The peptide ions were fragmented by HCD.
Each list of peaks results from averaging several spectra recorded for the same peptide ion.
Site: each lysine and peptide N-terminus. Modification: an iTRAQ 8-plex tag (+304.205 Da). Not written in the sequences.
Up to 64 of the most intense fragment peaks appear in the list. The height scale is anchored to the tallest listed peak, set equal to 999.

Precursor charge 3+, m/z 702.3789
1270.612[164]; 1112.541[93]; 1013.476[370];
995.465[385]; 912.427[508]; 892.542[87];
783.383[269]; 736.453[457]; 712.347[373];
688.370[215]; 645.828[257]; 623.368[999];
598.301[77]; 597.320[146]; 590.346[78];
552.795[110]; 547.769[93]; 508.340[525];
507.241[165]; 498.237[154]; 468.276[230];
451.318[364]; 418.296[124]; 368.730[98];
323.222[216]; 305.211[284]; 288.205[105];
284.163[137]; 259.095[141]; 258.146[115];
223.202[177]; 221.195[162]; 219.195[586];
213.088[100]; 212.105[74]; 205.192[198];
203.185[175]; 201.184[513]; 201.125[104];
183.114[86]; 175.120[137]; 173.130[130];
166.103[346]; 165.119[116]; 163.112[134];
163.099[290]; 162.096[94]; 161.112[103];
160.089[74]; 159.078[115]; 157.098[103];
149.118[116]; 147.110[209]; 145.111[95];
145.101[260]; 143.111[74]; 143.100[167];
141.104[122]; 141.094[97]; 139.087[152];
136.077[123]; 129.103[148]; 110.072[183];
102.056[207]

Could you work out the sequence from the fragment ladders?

Neutral precursor mass: 2104.115 Da, from m/z 702.3789 at charge 3+.

y ions read from the C-terminal end; the starting point is water plus a proton (19.018):
y1 451.318: +432.300 = K(+304.21)
y2 508.340: +57.022 = G
y3 623.368: +115.028 = a mass that would fit D
y4 736.453: +113.085 = L/I
y ion 892.542: +156.089 = maybe R, or G + V; order not shown
Mass difference, last y ion to MH+: 1212.58 = a gap, left open

b-ion ladder, read starting at the N-terminus, from a single proton (1.007):
b1 468.276: +467.269 = Y with the terminal +304.21
b2 597.320: +129.044 = E
b3 712.347: +115.027 = D
b4 783.383: +71.036 = A
b5 912.427: +129.044 = E
b6 1013.476: +101.049 = T
b7 1112.541: +99.065 = V
b9 1270.612: +158.071 = maybe A + S, or G + T; order not shown

From b 1112.541, y 892.542 and the neutral mass: 101.05 = T
From b 1270.612, y 892.542 and the neutral mass: 57.02 = G
From b 1270.612, y 736.453 and the neutral mass: 99.06 = V

That gives YEDAETVTGVL<gap 115.028>GK; these steps do not settle the rest. Read L as L or I.

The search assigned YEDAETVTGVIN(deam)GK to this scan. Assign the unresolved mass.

N(deam) weighs 115.027, for the gap of 115.028.
Total: 2104.115 Da calculated, 2104.115 Da from the precursor.

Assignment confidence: almost certain, 99%
Fragment matches:
  102.056 immonium E
  129.103 internal GV-CO
  136.077 immonium Y
  157.098 internal GV
  159.078 internal TG
  173.130 internal TV-CO
  183.114 internal TV-H2O
  201.125 internal TV
  258.146 internal VTG
  305.211 intact tag
  368.730 y4^2
  451.318 y1
  468.276 b1
  508.340 y2
  597.320 b2
  623.368 y3
  712.347 b3
  736.453 y4
  783.383 b4
  892.542 y6
  912.427 b5
  995.465 b6-H2O
  1013.476 b6
  1112.541 b7
  1270.612 b9